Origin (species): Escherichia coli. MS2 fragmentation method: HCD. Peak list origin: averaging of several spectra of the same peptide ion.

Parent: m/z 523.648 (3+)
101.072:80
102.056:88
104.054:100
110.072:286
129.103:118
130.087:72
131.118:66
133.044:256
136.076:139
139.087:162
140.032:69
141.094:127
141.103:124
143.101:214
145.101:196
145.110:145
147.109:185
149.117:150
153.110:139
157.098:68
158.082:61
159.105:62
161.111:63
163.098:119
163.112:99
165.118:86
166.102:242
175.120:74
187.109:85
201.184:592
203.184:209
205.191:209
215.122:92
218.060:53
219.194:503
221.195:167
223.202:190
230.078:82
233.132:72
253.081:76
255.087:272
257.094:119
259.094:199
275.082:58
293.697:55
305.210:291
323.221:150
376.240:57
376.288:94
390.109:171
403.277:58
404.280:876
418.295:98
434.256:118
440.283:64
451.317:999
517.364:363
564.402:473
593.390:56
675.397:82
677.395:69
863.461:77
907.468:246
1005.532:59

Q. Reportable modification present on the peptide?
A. Yes. Modification entry: an iTRAQ 8-plex tag on the N-terminus, carbamidomethylation on C3 and an iTRAQ 8-plex tag on K9.

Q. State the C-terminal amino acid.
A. It is lysine (K).

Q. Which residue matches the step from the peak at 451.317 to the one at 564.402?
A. The step is 113.085; leucine or isoleucine (L/I) has residue mass 113.084 and matches it.

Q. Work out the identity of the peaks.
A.
m/z 451.317: y1
m/z 564.402: y2
m/z 404.280: b1
m/z 517.364: b2
m/z 677.395: b3
m/z 1005.532: b7
m/z 376.288: a1
m/z 230.078: int(GGD)
m/z 275.082: int(C[Carbamidomethyl]GG)
m/z 390.109: int(C[Carbamidomethyl]GGD)
m/z 133.044: Imm-C(cam)
m/z 305.210: tag ion

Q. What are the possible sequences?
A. {"[iTRAQ8plex]-VLC[Carbamidomethyl]GGDVLK[iTRAQ8plex]": "very strong"}

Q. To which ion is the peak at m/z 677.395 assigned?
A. m/z 677.395 is assigned as b3, that is, the first 3 residues (VLC), charge 1+.